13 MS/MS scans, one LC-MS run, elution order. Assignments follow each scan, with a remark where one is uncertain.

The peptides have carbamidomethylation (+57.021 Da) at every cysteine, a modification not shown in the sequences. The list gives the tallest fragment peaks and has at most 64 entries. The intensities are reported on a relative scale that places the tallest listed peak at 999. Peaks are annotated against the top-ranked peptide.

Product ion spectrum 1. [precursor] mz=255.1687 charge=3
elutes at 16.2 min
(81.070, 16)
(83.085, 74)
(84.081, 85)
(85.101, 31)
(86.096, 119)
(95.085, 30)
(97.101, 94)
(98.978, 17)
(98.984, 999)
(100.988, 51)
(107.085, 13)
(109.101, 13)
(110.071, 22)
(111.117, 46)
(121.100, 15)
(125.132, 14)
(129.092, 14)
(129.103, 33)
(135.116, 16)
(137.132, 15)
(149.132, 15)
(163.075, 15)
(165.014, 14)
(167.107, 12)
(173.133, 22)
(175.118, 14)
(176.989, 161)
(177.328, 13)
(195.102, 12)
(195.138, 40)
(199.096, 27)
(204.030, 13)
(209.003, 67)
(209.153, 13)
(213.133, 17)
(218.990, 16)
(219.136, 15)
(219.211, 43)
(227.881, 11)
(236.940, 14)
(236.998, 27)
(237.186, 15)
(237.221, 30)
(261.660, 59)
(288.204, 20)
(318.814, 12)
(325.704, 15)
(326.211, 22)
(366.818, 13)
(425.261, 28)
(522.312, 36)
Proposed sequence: none found

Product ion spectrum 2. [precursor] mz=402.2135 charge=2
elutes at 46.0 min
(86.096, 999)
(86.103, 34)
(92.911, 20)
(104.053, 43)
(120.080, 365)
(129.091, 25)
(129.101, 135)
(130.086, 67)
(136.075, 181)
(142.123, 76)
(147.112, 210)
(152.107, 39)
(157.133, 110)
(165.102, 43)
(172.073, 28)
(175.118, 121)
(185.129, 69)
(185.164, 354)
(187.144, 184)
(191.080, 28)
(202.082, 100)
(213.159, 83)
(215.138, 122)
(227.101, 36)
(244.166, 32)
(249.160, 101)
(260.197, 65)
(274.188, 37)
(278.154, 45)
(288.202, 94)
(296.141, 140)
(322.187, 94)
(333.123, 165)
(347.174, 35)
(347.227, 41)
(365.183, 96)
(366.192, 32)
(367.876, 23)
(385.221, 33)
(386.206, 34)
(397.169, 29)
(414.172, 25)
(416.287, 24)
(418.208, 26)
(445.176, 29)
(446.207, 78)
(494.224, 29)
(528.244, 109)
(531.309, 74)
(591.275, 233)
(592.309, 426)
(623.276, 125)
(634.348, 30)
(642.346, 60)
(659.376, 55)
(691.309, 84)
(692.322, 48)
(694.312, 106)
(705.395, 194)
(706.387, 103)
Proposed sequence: no peptide assigned

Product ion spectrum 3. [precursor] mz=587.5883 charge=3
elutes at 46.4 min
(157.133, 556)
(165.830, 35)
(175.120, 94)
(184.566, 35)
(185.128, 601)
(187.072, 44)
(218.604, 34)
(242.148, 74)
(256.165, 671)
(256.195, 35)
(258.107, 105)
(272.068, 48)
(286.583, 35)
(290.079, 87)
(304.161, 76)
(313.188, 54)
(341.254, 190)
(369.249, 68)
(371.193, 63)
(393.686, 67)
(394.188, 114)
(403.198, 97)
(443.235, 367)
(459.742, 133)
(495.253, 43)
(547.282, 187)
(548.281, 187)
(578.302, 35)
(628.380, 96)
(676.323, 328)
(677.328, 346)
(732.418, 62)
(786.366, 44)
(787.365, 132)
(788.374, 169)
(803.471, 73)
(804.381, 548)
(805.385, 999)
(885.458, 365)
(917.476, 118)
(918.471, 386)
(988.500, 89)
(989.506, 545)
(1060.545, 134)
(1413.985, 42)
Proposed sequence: none found
A peptide near this m/z would explain some peaks: LAAIQESGVER (2+, m/z 586.81): y1 175.120, b2 185.128, b3 256.165, y2 304.161, b4 369.249, y5 547.282, y6 676.323, y7 804.381, y9 988.500

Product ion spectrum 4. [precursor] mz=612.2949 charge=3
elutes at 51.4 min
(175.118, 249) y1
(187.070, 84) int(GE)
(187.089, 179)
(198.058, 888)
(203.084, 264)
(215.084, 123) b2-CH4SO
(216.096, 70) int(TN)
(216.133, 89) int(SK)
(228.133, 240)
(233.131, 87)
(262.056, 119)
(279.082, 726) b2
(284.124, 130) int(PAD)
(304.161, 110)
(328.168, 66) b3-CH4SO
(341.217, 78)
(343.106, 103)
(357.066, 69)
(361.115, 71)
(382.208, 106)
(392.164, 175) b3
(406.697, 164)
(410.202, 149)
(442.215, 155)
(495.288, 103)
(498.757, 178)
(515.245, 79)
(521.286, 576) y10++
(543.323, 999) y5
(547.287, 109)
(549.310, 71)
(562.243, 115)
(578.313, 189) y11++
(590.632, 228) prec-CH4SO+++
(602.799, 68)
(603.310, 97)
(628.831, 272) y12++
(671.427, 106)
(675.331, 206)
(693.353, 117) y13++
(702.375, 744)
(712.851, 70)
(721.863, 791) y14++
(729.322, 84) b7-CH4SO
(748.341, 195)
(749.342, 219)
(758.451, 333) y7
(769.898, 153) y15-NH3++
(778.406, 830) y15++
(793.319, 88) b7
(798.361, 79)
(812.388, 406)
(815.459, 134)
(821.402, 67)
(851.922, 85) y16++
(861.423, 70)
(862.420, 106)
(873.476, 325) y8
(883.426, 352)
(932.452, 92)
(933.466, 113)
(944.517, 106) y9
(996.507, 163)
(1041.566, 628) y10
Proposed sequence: MM(+15.99)LGETNPADSKPGTIR as its M+1 isotope
P(correct): 90%
PTMs: oxidation on M2
Explained intensity: 53%
Bond coverage: 12 of 16
Probably co-isolated: AGVLAHLEEER (2+, m/z 612.32): b3 228.133, y2 304.161, b4 341.217, b6 549.310, y4 562.243, y5 675.331, y6 812.388, y7 883.426, y8 996.507

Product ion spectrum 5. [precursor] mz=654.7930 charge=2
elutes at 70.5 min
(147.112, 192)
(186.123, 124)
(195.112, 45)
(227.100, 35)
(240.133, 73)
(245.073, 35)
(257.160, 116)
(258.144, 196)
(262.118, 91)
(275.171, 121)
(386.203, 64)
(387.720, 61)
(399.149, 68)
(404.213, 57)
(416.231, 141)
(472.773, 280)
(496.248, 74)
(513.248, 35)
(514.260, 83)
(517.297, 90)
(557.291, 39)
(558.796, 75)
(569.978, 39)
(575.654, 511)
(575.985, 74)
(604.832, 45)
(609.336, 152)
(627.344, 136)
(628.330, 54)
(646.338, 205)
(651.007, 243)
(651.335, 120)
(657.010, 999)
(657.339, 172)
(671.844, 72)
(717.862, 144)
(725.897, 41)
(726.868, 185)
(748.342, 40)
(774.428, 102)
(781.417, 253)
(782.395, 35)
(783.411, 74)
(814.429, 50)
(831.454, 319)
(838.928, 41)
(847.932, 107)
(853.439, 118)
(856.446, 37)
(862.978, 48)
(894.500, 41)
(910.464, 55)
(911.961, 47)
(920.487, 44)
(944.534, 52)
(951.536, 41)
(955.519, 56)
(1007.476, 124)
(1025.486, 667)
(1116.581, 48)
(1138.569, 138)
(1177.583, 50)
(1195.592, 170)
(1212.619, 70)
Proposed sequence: not identified

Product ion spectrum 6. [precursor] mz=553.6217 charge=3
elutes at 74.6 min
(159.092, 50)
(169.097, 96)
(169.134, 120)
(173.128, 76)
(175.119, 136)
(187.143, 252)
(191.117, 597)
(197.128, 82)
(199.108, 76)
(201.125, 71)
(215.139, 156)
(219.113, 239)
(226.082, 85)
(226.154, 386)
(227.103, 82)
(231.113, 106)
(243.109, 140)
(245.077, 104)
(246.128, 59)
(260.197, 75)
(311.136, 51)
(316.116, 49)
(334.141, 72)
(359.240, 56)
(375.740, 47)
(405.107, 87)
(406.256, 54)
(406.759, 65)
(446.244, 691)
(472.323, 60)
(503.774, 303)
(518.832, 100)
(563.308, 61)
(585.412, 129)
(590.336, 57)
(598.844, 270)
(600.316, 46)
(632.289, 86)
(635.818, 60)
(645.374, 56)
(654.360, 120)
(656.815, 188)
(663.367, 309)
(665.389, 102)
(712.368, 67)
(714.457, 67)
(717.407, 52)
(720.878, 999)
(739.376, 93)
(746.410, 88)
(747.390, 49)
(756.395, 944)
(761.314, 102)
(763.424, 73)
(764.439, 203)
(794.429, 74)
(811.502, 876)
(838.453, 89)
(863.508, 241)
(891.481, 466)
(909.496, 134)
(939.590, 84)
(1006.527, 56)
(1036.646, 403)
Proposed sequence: unidentified

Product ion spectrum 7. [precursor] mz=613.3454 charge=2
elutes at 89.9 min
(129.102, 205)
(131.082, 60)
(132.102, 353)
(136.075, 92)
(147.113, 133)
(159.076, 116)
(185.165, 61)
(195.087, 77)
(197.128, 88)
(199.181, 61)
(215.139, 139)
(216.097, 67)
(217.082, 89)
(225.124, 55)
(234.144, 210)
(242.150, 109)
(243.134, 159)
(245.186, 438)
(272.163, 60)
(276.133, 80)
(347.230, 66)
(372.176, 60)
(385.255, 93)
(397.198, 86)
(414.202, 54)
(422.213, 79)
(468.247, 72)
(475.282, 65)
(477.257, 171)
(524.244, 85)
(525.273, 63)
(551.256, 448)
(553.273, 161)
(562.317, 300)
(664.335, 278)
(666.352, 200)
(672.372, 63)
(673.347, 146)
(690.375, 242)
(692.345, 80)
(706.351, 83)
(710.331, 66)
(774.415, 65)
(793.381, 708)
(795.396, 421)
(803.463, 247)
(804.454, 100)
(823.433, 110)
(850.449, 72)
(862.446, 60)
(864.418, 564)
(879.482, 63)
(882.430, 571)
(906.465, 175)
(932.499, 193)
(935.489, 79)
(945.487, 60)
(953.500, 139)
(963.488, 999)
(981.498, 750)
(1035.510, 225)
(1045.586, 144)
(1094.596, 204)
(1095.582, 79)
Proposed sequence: no confident match

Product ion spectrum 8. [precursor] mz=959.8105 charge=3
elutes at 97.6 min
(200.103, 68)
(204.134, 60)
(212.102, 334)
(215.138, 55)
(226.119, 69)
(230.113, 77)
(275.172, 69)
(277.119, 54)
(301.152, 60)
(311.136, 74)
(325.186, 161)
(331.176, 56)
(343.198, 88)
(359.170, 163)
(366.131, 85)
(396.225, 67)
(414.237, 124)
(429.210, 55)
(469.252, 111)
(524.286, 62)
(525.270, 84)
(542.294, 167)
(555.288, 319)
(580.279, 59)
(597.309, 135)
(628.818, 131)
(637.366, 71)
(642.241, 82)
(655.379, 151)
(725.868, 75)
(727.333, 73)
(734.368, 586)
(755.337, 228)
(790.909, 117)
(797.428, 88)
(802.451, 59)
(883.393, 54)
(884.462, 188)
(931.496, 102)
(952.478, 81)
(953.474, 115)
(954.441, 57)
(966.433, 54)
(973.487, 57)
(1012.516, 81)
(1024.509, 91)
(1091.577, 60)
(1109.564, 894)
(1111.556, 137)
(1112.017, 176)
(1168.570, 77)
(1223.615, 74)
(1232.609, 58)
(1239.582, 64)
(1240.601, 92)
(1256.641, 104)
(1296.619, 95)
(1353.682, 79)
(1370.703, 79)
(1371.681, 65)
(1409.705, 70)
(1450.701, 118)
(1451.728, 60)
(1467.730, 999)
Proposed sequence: no peptide assigned
A peptide near this m/z would explain some peaks: LTQAQIFEYSDIPNFPQSTVQGHAGK (3+, m/z 959.47): y2 204.134, b2 215.138, y3 275.172, b3 343.198, b4 414.237, y5 469.252, b5 542.294, y6 597.309, b6 655.379, y8 797.428, b7 802.451, y9 884.462, y10 1012.516, y11 1109.564, y12 1256.641, b11 1296.619, y14 1467.730

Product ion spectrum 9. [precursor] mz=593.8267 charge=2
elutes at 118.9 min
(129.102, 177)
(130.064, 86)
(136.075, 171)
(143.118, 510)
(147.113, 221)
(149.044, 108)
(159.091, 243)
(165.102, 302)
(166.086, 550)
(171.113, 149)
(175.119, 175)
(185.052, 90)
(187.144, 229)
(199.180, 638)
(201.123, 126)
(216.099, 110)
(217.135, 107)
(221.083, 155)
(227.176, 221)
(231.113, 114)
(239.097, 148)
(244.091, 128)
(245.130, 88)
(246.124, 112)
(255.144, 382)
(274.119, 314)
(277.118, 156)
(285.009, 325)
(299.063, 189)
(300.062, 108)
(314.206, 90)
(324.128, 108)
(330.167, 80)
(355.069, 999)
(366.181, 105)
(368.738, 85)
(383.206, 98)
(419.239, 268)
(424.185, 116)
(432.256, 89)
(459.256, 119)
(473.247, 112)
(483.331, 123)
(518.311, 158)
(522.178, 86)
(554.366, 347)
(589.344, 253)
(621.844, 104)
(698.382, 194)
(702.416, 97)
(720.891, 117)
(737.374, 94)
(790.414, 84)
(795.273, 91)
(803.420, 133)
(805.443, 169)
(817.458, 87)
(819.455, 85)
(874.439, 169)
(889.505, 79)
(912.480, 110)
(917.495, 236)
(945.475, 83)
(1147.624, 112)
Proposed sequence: none found

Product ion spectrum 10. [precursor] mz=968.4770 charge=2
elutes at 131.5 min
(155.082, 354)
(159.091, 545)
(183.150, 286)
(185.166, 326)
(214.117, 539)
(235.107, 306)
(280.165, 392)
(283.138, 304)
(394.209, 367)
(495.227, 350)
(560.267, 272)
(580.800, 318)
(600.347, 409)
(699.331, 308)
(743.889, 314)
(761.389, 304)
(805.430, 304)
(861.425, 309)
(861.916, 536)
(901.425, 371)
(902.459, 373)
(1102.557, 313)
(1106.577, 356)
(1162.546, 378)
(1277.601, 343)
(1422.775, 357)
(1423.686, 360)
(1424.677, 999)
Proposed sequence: no confident match

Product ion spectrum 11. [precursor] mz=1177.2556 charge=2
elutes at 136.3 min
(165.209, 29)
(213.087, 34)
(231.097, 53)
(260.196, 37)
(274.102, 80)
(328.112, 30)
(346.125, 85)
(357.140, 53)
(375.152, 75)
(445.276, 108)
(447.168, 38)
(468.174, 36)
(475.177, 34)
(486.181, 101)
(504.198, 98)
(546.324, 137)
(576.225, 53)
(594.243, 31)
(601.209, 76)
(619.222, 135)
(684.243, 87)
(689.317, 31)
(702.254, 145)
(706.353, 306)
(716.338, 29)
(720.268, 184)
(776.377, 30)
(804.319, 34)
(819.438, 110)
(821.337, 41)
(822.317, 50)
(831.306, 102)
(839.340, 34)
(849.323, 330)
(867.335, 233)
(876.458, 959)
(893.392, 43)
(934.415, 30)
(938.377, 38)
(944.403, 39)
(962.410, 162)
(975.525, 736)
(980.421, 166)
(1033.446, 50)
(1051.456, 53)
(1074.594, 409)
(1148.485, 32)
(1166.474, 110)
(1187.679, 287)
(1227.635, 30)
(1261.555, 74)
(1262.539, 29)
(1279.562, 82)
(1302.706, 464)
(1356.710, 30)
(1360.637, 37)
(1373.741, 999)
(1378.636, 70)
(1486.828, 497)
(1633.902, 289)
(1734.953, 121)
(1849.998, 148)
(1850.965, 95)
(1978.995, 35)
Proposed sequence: none found

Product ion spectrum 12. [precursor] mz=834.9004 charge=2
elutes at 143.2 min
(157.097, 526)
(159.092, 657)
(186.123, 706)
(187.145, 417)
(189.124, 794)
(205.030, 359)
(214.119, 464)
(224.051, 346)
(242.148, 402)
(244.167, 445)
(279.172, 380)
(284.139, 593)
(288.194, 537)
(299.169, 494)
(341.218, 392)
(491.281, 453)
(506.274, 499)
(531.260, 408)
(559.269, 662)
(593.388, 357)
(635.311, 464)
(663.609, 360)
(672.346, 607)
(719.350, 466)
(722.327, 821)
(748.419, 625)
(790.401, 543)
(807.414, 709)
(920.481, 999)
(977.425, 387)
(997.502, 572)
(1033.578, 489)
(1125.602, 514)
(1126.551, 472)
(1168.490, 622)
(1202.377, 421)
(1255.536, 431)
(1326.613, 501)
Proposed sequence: no confident match

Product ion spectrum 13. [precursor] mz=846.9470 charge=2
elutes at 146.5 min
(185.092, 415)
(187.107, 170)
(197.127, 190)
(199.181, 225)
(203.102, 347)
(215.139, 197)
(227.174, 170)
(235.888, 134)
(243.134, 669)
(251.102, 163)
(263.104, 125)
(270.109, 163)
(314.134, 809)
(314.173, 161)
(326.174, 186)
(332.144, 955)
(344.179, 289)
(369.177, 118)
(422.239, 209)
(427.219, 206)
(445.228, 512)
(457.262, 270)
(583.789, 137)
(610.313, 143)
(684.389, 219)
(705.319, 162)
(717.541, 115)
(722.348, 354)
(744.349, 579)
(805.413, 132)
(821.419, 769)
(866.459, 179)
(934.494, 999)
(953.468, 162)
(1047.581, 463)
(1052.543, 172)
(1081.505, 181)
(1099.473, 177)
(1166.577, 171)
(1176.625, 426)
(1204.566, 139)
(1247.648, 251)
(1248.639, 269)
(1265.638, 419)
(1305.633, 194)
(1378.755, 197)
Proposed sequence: unassigned

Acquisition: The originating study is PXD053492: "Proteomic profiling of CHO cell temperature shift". Sample species: Cricetulus griseus. Experimental condition: strain: CHO-K1 (monoclonal antibody producing); material: cells; medium: SFM-II; treatment: temperature shift to 31 °C. The digestion used trypsin. Acquisition: HCD on Orbitrap Eclipse.